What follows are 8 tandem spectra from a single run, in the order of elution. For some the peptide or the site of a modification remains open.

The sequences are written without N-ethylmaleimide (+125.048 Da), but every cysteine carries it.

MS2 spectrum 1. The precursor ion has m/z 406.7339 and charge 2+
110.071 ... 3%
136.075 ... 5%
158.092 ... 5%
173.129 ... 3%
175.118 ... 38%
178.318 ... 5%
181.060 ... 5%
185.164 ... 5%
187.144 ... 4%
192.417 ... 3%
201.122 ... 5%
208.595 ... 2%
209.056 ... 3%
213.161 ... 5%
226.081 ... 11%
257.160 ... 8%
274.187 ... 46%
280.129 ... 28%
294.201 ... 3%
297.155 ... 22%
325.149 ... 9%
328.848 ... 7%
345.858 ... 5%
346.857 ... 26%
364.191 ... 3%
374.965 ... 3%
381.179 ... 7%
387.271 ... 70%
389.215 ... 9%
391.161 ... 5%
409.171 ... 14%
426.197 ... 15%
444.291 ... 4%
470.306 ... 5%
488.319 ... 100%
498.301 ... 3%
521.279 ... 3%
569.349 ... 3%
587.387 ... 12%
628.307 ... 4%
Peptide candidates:
#1 [Glu->pyro-Glu]-ENVTLVR (75%)
#2 another sequence or form (25%)
Annotation: 488.32 -> y4+, 387.27 -> y3+, 274.19 -> y2+, 175.12 -> y1+, 297.16 -> a3+, 426.20 -> b4+, 409.17 -> b4-NH3+, 587.39 -> y5+, 226.08 -> b2+, 325.15 -> b3+, 257.16 -> y2-NH3+, 470.31 -> y4-H2O+, 185.16 -> internal LV-CO, 201.12 -> internal VT, 213.16 -> internal LV, 158.09 -> y1-NH3+, 209.06 -> b2-NH3+, 173.13 -> internal VT-CO

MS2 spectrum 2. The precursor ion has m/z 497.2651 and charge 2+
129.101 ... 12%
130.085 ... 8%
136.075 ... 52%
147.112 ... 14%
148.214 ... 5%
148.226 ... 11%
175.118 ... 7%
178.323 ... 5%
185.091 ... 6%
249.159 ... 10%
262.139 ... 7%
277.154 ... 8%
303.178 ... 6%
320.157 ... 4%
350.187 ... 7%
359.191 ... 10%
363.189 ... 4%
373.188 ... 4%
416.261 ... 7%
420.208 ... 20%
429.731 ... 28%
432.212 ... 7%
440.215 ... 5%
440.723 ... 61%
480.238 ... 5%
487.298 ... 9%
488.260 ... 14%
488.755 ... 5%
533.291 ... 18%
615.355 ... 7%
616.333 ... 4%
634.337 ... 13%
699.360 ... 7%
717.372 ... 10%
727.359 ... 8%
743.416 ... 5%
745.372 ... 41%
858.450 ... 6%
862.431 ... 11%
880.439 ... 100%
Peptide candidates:
#1 LYT[Dehydrated]TLGTDK (80%)
#2 LYTT[Dehydrated]LGTDK (10%)
Annotation (first sequence): 880.44 -> y8+, 440.72 -> y8++, 136.08 -> imm(Y), 420.21 -> y4+, 533.29 -> y5+, 488.26 -> precursor-H2O++, 147.11 -> y1+, 634.34 -> y6+, 129.10 -> y1-H2O+, 862.43 -> y8-H2O+, 359.19 -> y7++, 249.16 -> a2+, 717.37 -> y7+, 277.15 -> b2+, 130.09 -> y1-NH3+, 699.36 -> y7-H2O+, 262.14 -> y2+, 432.21 -> y8-NH3++, 350.19 -> y7-H2O++, 185.09 -> internal T[Dehydrated]T, 488.76 -> precursor-NH3++, 616.33 -> y6-H2O+, 363.19 -> y3+

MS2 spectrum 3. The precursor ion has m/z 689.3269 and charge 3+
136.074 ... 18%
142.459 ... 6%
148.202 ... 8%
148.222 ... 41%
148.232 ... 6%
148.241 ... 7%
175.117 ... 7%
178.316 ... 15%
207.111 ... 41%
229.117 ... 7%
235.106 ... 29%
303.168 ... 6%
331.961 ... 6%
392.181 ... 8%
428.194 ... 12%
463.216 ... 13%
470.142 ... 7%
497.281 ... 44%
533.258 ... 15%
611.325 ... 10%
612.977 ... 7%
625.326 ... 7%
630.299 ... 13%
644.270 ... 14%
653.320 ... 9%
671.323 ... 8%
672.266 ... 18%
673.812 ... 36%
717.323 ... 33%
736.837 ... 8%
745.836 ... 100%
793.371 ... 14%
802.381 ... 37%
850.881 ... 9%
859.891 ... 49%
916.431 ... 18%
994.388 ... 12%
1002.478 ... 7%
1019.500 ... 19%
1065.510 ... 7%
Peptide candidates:
#1 AYLDLGSSSH[Oxidation]PSSHNPPQR (70%)
#2 another sequence or form (30%)
Annotation: 745.84 -> y14++, 859.89 -> y16++, 497.28 -> y4+, 207.11 -> a2+, 802.38 -> y15++, 673.81 -> y12++, 717.32 -> y13++, 235.11 -> b2+, 1019.50 -> y9+, 136.07 -> imm(Y), 916.43 -> y17++, 793.37 -> y15-H2O++, 463.22 -> b4+, 630.30 -> y11++, 611.33 -> y5+, 850.88 -> y16-H2O++, 736.84 -> y14-H2O++, 392.18 -> internal YLD, 229.12 -> internal LD, 175.12 -> y1+, 1002.48 -> y9-NH3+

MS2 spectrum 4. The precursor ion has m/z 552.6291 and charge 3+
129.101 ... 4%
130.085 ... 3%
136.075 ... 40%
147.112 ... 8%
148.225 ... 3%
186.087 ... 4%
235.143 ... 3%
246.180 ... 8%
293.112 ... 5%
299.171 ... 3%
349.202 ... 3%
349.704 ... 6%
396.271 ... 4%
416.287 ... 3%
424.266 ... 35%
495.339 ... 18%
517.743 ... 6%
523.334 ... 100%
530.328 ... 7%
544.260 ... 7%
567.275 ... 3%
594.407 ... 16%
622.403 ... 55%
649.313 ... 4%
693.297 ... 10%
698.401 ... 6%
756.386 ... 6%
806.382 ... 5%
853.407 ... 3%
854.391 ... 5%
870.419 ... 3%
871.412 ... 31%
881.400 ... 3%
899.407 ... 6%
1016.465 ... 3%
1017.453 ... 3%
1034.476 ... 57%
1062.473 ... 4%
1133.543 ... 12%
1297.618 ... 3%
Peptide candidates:
#1 RGPLVVYN[Ammonia-loss]EDNGIVK (75%)
#2 another sequence or form (25%)
Annotation: 523.33 -> b5+, 1034.48 -> y9+, 622.40 -> b6+, 136.08 -> imm(Y), 424.27 -> b4+, 871.41 -> y8+, 495.34 -> a5+, 594.41 -> a6+, 1133.54 -> y10+, 246.18 -> y2+, 147.11 -> y1+, 530.33 -> y5+, 756.39 -> y7-H2O+, 517.74 -> y9++, 854.39 -> y8-NH3+, 396.27 -> a4+, 649.31 -> b12++, 129.10 -> y1-H2O+, 853.41 -> y8-H2O+, 130.09 -> y1-NH3+, 416.29 -> y4+, 1016.47 -> y9-H2O+, 1297.62 -> b12+, 1017.45 -> y9-NH3+, 567.28 -> y10++

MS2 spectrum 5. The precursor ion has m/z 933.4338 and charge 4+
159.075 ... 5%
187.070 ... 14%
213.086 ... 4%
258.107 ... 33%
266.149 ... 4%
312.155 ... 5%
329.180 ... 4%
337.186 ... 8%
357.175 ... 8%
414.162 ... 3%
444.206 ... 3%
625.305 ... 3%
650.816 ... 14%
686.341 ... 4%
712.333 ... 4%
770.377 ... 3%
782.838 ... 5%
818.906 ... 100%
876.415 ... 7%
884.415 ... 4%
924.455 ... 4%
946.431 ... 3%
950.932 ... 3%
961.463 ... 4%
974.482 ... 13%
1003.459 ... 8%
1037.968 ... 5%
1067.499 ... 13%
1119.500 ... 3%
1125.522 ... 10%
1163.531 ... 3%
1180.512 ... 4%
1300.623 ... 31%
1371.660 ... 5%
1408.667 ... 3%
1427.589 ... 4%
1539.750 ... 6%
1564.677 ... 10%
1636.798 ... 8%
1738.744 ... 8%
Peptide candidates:
#1 DAAVSSPTAN[Deamidated]GTSSHSSGPAPVDPPAAPSLGSFSPSHER (75%)
#2 another sequence or form (25%)
Annotation: 818.91 -> y16++, 258.11 -> b3+, 1300.62 -> y12+, 187.07 -> b2+, 650.82 -> y12++, 974.48 -> y19++, 1067.50 -> y33+++, 1125.52 -> y35+++, 1636.80 -> y16+, 1003.46 -> y9+, 337.19 -> internal PPAA, 357.18 -> b4+, 876.42 -> y17++, 1539.75 -> y15+, 159.08 -> a2+, 1371.66 -> y13+, 312.16 -> internal PVD, 686.34 -> y13++, 266.15 -> internal PAP, 213.09 -> internal DP, 329.18 -> a4+, 712.33 -> y6+, 444.21 -> b5+, 946.43 -> y8+, 770.38 -> y15++, 1408.67 -> y29++, 625.31 -> y5+

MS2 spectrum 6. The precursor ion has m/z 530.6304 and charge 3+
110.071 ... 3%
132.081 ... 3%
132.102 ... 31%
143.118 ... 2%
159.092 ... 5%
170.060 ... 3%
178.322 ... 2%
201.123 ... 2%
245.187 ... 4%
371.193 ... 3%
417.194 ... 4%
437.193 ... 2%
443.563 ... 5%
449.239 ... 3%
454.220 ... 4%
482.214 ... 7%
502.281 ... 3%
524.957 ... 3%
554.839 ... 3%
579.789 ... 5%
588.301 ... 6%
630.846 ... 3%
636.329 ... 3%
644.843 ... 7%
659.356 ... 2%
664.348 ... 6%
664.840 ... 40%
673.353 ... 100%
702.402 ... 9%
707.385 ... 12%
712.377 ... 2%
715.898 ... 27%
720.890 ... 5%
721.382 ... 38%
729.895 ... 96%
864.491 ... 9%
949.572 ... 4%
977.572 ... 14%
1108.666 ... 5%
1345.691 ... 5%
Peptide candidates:
#1 WGTHPTLRPEIGLL (90%)
Monoisotopic mass: 1588.8726 Da; Error: -2.0 ppm; Order not shown by the fragments: G2-H4, P5-E10
Annotation: 673.35 -> b12++, 729.90 -> b13++, 664.84 -> b12-NH3++, 721.38 -> b13-NH3++, 132.10 -> y1+, 702.40 -> y13++, 482.21 -> b4+, 644.84 -> b11++, 664.35 -> b12-H2O++, 588.30 -> b10++, 159.09 -> imm(W), 720.89 -> b13-H2O++, 579.79 -> b10-NH3++, 1345.69 -> b12+, 1108.67 -> y10+, 245.19 -> y2+, 454.22 -> a4+, 636.33 -> b11-NH3++, 524.96 -> precursor-NH3+++, 110.07 -> imm(H), 554.84 -> y10++

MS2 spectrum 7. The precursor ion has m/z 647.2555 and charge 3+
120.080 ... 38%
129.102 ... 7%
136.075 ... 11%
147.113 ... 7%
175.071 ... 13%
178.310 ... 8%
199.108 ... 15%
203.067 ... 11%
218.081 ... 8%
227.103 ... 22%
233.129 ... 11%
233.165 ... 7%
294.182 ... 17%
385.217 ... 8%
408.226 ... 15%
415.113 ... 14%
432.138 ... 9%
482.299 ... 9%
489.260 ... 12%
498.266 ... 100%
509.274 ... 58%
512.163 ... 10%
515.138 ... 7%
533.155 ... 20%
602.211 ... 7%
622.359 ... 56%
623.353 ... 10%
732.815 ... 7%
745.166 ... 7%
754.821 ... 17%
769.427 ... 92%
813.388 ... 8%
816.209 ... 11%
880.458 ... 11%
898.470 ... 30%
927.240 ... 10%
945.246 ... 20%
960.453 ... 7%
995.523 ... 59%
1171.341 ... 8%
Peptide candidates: no confident match

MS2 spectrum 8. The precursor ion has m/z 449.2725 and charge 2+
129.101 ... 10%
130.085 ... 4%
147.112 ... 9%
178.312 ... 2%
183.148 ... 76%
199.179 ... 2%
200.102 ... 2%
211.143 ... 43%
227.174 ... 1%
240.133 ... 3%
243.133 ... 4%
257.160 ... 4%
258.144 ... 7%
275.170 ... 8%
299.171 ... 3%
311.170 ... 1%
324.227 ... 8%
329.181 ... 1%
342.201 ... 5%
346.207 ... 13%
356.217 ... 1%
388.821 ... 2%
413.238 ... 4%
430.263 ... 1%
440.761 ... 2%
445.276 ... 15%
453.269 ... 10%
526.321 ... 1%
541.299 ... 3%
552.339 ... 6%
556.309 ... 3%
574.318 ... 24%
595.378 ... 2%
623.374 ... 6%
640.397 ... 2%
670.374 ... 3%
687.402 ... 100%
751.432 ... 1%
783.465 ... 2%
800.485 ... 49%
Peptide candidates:
#1 PLLEVAQK (99%)
Monoisotopic mass: 896.5331 Da; Error: -3.0 ppm; Order not shown by the fragments: none
Annotation: 687.40 -> y6+, 183.15 -> a2+, 800.49 -> y7+, 211.14 -> b2+, 574.32 -> y5+, 445.28 -> y4+, 346.21 -> y3+, 129.10 -> y1-H2O+, 453.27 -> b4+, 147.11 -> y1+, 275.17 -> y2+, 324.23 -> b3+, 258.14 -> y2-NH3+, 552.34 -> b5+, 623.37 -> b6+, 342.20 -> internal LEV, 257.16 -> y2-H2O+, 413.24 -> internal LEVA, 130.09 -> y1-NH3+, 243.13 -> internal LE, 670.37 -> y6-NH3+, 556.31 -> y5-H2O+, 299.17 -> internal VAQ, 200.10 -> internal AQ, 595.38 -> a6+, 783.47 -> y7-NH3+, 199.18 -> internal LL-CO, 440.76 -> precursor-NH3++, 356.22 -> internal LLE, 751.43 -> b7+, 227.17 -> internal LL, 329.18 -> y3-NH3+

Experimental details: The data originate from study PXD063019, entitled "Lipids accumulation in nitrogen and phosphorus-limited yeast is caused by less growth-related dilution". The study covers Yarrowia lipolytica and Rhodotorula toruloides. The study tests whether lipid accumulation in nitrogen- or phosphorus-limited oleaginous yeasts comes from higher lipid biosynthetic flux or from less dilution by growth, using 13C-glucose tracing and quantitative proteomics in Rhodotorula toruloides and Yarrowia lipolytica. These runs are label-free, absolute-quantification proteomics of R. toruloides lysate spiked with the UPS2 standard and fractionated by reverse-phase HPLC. Conditions of this sample: strain: IFO0880; material: cells; method: label-free data-dependent acquisition, Orbitrap Fusion Lumos. Proteolysis: trypsin. Fragmentation was carried out by HCD.